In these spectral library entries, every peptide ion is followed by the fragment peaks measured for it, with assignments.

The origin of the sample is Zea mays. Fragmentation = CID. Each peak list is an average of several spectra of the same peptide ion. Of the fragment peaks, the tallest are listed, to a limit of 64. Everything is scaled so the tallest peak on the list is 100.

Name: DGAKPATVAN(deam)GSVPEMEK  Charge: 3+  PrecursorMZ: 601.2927
[
398.233:4.9 int. KPAT
402.193:4.0
407.191:9.7 y3+
487.178:10.0 int. PEME
536.232:7.3 y4+
540.270:10.0 b6+
613.323:5.7 a7+
615.270:6.1 y5-H2O+
623.305:32.7 b7-H2O+
633.282:100.0 y5+
641.315:53.3 b7+
696.357:3.8
712.379:7.1 a8+
722.372:13.5 b8-H2O+
732.347:15.2 y6+
740.383:41.2 b8+
761.367:10.7
793.410:4.6 b9-H2O+
812.425:6.2
819.380:14.0 y7+
876.399:17.3 y8+
973.416:5.1 y9-H2O+
978.419:19.8
991.426:33.5 y9+
1044.455:3.9 y10-H2O+
1052.490:4.3 b12-H2O+
1062.464:13.9 y10+
1070.498:4.8 b12+
1091.501:4.6
]
Estimated confidence: 0.99